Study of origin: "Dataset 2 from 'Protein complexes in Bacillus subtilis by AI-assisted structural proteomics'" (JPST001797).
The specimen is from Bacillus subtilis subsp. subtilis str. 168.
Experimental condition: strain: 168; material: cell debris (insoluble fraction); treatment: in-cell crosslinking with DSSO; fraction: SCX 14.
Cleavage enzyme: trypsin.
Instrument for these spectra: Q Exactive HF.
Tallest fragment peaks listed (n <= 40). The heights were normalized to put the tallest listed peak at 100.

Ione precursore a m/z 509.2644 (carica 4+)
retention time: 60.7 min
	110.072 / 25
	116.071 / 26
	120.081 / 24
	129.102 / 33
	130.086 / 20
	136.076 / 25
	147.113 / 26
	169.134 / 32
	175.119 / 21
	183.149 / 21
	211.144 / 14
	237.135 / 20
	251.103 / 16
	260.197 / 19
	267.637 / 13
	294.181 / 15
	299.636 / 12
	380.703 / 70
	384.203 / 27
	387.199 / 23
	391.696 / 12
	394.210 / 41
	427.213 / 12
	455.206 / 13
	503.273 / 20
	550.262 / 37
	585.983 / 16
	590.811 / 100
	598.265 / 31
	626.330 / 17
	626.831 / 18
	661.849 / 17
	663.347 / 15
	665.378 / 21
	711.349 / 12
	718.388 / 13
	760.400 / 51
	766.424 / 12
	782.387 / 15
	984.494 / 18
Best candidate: LMGHLLTMSPPFYEKNR (confidence 55%) or GDPTLLPSDFDRMAEKLK via the M+1 peak (confidence 10%)
Another sequence also explains some of the peaks.
Fragment assignments, assuming the first: 110.07 (immonium H) | 120.08 (immonium F) | 136.08 (immonium Y) | 175.12 (y1) | 663.35 (b12(2+)) | 665.38 (b6) | 766.42 (b7) | 984.49 (b9)